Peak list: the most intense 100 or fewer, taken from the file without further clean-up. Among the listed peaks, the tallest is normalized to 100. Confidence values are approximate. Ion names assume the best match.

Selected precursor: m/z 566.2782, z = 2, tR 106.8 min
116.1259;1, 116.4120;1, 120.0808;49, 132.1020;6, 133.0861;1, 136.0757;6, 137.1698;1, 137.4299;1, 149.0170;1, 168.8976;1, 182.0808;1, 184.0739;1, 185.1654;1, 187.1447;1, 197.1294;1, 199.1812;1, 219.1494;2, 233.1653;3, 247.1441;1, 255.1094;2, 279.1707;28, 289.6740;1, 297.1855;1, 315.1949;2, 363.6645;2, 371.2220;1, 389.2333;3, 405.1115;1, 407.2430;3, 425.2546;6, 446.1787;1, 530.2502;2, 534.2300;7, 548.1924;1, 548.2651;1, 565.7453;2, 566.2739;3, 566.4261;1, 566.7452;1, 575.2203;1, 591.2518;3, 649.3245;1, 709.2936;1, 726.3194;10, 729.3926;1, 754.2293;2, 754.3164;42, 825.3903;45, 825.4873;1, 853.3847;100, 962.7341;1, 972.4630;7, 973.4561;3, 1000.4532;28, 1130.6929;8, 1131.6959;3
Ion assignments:
mz,ion
132.10,y1
279.17,y2
534.23,b4
591.25,b5
754.32,b6
853.38,b7
1000.45,b8
255.11,b2-NH3
726.32,a6
825.39,a7
972.46,a8
566.27,prec^2
219.15,internal-VF-CO
247.14,internal-VF
120.08,Imm-F
136.08,Imm-Y
Candidates:
  DRFDGYVFL, high
PTMs: none
Formula: C54H74N12O15
Calculated monoisotopic mass: 1130.5397 Da
Error: +1.9 ppm
Intensity explained: 84%
Bonds covered: 5 of 8
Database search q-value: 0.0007
Protein: Regulator of nonsense transcripts 3B (UPF3B, Q9BZI7)
Protein positions: 112-120
Taxon: Homo sapiens
Stretches of unproven order: D1-D4

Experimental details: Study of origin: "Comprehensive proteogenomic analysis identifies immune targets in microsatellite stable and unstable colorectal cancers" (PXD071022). Sample origin: Homo sapiens. The workflow contained no protease digestion step. The measurements were made on Orbitrap Ascend.